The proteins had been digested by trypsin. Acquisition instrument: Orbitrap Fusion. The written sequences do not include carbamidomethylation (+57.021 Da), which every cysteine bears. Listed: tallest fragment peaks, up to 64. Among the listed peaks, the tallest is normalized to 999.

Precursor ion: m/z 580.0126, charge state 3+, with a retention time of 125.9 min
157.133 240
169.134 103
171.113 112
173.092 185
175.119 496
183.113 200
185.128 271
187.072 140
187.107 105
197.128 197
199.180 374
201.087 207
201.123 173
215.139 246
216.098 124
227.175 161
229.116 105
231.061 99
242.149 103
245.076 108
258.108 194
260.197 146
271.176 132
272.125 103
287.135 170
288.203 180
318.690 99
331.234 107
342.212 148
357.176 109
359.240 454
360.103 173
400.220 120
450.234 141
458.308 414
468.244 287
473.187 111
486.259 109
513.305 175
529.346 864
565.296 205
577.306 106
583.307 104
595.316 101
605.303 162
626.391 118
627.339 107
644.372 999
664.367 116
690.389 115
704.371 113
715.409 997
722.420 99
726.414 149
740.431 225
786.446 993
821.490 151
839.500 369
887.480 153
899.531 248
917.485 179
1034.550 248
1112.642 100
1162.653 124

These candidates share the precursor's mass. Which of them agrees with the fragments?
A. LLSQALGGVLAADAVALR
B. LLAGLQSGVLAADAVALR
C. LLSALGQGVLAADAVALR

LLSQALGGVLAADAVALR (A). Matched b and y ions per candidate: 15 for A, 12 for B and 12 for C.

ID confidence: very high
Assigned peaks:
157.133 → internal-AL-CO
171.113 → internal-LG
175.119 → y1
183.113 → internal-LS-H2O
185.128 → internal-AL
187.072 → internal-AD
199.180 → a2
201.123 → internal-LS
216.098 → internal-SQ
227.175 → b2
242.149 → internal-ALG
258.108 → internal-AAD
271.176 → y2-NH3
287.135 → internal-SQA
288.203 → y2
342.212 → y3-NH3
357.176 → internal-ADAV
359.240 → y3
400.220 → internal-LSQA
458.308 → y4
513.305 → b5
529.346 → y5
626.391 → b6
644.372 → y6
715.409 → y7
722.420 → b8-H2O
740.431 → b8
786.446 → y8
821.490 → b9-H2O
839.500 → b9
899.531 → y9
1112.642 → y12